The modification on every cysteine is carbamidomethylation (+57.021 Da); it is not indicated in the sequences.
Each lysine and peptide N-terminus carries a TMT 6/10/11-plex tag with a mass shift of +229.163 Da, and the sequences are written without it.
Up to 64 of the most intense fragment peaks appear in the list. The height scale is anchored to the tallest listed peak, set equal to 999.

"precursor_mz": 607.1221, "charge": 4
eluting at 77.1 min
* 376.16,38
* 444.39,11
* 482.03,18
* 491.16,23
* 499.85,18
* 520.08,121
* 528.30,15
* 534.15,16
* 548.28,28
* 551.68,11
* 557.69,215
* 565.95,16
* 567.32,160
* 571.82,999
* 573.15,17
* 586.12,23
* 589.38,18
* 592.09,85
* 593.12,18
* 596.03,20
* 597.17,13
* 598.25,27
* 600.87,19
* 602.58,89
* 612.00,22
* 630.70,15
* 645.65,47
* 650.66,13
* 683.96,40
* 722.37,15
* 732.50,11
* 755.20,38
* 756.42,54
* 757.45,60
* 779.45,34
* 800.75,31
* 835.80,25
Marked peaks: y1+ = 376.16 | y2+ = 491.16 | y3+ = 592.09 | y4+ = 755.20 | y7++ = 548.28 | b8++ = 779.45 | b8+++ = 520.08 | b9++ = 835.80 | b9+++ = 557.69 | p-H2O++++ = 602.58 | y3+ isotope = 593.12
Suggested sequence: KTGKPMINLYTDK
Probability correct: 99%
Mods: only the fixed ones; Theoretical neutral mass: 2424.4586 Da; Precursor error: +0.3 ppm; Bonds covered: 6 of 12; From protein: TAF15 RNA polymerase II, TATA box binding protein (TBP)-associated factor (Taf15, Q8BQ46); Measured neutral mass: 2424.459 Da; Residues the ladder does not order: K1-M6, I7-N8

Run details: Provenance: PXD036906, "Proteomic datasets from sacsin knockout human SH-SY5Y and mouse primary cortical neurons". Organism: Mus musculus. Digestion: trypsin. The fragments were produced by CID. Fragment tolerance: 0.5 m/z.